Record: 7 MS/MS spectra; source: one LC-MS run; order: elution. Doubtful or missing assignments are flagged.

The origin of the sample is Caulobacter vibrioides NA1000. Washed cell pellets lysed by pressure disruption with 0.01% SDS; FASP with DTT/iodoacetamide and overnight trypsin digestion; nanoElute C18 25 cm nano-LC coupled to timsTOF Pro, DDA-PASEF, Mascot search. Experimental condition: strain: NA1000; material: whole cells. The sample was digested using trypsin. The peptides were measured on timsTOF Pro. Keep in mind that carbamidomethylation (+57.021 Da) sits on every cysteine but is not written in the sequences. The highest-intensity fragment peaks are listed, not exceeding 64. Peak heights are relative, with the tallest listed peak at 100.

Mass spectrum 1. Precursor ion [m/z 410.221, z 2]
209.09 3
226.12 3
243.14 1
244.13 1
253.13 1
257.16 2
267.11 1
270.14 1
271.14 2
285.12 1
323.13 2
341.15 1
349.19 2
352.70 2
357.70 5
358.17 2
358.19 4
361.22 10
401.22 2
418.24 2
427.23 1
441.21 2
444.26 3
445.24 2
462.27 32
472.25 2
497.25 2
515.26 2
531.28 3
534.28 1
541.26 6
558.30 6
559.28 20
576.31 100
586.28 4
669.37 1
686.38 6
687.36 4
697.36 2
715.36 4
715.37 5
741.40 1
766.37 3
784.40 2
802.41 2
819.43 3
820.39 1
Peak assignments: b2-H2O+ 226.12 | b2+ 244.13 | y2-NH3+ 257.16 | b3-NH3+ 341.15 | y6++ 352.70 | b3+ 358.17 | y3+ 361.22 | precursor-H2O++ 401.22 | b4-H2O+ 441.21 | y4-H2O+ 444.26 | y4-NH3+ 445.24 | y4+ 462.27 | y5-H2O+ 558.30 | y5-NH3+ 559.28 | y5+ 576.31 | precursor+ 819.43
Possible peptides:
1. DKNTSVR	99%

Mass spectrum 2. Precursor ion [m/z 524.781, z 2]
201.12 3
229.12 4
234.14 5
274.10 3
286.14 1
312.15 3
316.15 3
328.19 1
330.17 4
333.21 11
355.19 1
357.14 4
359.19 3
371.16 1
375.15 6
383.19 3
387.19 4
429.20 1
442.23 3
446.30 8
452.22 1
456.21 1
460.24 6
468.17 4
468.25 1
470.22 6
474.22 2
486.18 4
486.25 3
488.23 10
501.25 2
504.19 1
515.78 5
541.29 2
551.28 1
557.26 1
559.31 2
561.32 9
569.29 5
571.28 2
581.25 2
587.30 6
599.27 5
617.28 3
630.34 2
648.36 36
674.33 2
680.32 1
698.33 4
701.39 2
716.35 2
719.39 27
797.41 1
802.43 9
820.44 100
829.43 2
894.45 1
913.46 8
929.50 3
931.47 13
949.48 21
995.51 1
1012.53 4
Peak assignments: a2+ 201.12 | b2+ 229.12 | y2+ 234.14 | int ASD 274.10 | b3-H2O+ 312.15 | int SDL 316.15 | int DLV 328.19 | b3+ 330.17 | y3+ 333.21 | int TASD 375.15 | b4-H2O+ 383.19 | int ASDL 387.19 | y4+ 446.30 | a5+ 460.24 | b5-H2O+ 470.22 | b5+ 488.23 | precursor-H2O++ 515.78 | y5+ 561.32 | y6-H2O+ 630.34 | y6+ 648.36 | b7-H2O+ 698.33 | y7-H2O+ 701.39 | b7+ 716.35 | y7+ 719.39 | b8-H2O+ 797.41 | y8-H2O+ 802.43 | y8+ 820.44 | y9-H2O+ 931.47 | y9+ 949.48
Possible peptides:
1. VETASDLVSK	99%

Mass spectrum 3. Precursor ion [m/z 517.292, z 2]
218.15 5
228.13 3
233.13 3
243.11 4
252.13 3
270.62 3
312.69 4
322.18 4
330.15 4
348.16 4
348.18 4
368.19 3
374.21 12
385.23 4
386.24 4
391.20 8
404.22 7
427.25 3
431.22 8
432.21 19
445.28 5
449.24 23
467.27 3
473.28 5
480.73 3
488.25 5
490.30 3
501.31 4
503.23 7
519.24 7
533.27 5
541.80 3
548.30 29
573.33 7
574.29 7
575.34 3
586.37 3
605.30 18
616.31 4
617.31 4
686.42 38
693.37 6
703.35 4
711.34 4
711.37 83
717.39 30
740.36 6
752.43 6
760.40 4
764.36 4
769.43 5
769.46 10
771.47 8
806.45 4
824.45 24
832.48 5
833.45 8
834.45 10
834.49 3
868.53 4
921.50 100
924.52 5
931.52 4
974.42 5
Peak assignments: y2+ 218.15 | b3-H2O+ 330.15 | b3+ 348.16 | y4+ 445.28 | y5+ 573.33 | y6+ 686.42 | b6+ 703.35 | b7-CH4SO+ 752.43 | y7-CH4SO+ 769.46 | y7+ 833.45
Possible peptides:
1. TVM[+15.9949]LQNIAK	90%
Probably co-isolated: IPIYVQSSK [z=2] - y4+ 449.24 | y5+ 548.30 | y6+ 711.37 | y7+ 824.45 | y8+ 921.50

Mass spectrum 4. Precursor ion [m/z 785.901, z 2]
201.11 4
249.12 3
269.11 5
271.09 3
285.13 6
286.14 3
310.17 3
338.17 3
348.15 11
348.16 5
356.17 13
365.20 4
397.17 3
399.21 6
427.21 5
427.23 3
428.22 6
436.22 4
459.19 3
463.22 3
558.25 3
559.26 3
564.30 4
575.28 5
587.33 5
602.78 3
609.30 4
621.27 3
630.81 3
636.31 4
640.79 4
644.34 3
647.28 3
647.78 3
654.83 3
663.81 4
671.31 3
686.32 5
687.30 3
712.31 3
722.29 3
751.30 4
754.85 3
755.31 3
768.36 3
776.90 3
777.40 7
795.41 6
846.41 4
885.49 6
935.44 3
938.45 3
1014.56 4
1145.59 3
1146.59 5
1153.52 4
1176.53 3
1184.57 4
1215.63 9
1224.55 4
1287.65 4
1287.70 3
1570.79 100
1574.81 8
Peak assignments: b2+ 285.13 | b3-H2O+ 338.17 | b3+ 356.17 | b4+ 427.21 | b5+ 558.25 | y6+ 587.33 | b6+ 686.32 | precursor-H2O++ 776.90 | y9+ 885.49 | y12+ 1215.63 | precursor+ 1570.79
Possible peptides:
1. FHAAMQGQLAQVGGR	90%

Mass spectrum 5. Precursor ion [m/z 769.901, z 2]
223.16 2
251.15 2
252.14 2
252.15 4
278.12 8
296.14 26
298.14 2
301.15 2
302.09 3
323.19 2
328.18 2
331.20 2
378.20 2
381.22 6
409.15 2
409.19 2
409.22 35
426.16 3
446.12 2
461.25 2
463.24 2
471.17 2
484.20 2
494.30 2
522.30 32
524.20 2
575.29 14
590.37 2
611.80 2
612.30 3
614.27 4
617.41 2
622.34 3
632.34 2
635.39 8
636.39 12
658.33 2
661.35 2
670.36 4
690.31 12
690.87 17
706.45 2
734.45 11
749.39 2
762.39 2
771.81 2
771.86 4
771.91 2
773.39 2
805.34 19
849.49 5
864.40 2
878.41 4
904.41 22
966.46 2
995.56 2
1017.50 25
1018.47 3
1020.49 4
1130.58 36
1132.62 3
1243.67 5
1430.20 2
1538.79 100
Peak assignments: int HI-CO 223.16 | int HI 251.15 | b3-H2O+ 278.12 | b3+ 296.14 | a4+ 381.22 | b4+ 409.22 | y4+ 461.25 | b5+ 522.30 | y5+ 575.29 | y11++ 622.34 | b6+ 635.39 | y6+ 690.31 | y12++ 690.87 | b7+ 734.45 | y7+ 805.34 | b8+ 849.49 | y8+ 904.41 | y9+ 1017.50 | y10+ 1130.58 | y11+ 1243.67 | precursor+ 1538.79
Possible peptides:
1. SAHILIVDDNATNR	99%

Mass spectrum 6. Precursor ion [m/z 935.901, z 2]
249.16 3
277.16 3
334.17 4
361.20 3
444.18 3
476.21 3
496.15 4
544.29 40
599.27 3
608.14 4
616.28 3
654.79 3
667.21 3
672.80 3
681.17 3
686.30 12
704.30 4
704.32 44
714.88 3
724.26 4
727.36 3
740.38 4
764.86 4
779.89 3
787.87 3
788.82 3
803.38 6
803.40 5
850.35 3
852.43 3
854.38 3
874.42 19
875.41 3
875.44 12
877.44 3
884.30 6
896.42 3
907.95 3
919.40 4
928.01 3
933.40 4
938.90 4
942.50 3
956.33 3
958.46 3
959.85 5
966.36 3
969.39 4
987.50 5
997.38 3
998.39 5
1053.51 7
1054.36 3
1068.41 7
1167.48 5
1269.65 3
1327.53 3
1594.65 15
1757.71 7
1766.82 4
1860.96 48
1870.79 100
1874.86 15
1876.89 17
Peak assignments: a2+ 249.16 | b2+ 277.16 | b3+ 334.17 | y4+ 544.29 | y5+ 704.32 | b6+ 724.26 | y13-H2O++ 788.82 | y6+ 803.38 | y7+ 874.42 | b7+ 884.30 | a8+ 969.39 | y8+ 987.50 | b8+ 997.38 | b9+ 1068.41 | b10+ 1167.48 | b11+ 1327.53 | y13+ 1594.65 | y14+ 1757.71 | precursor+ 1870.79
Possible peptides:
1. IYGCDDCLAVCPWNK	99%

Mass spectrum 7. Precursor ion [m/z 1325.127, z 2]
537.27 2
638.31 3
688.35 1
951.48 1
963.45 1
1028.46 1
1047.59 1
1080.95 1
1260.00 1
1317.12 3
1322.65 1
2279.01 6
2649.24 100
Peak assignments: y5+ 537.27 | y6+ 638.31 | y9+ 951.48 | y22+ 2279.01 | precursor+ 2649.24
Possible peptides:
1. VSAIGLGCM[+15.9949]GMGQVYGTALETGDAFK	30%
2. VSAIGLGCMGM[+15.9949]GQVYGTALETGDAFK	30%